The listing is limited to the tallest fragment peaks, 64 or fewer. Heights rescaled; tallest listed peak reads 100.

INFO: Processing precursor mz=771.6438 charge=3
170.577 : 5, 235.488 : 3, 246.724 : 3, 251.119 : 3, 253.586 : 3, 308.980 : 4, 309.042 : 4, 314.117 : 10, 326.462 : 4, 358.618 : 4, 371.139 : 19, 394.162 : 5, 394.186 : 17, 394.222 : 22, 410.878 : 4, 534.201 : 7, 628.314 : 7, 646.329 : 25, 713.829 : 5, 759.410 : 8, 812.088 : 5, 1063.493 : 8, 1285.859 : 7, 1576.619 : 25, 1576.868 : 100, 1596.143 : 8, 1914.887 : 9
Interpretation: C(pyrocam)GLGYFMC(cam)YDGSC(cam)IQQSQR
How sure: low
Other contenders: n/a
Precursor neutral mass: 2311.910 Da
Explained peaks: 646.329 [y5] | 759.410 [y6 +I] | 1063.493 [y9 +GSC(cam)] | 314.117 [b3 +C(pyrocam)GL] | 371.139 [b4 +G] | 534.201 [b5 +Y] | 628.314 [y5-H2O]

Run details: The material is from Schistosoma mansoni. The sample: material: esophageal fragment of adult worm; time: adult, 45 days after mouse infection. Digestion enzyme: trypsin. The measurements were made on Q Exactive HF.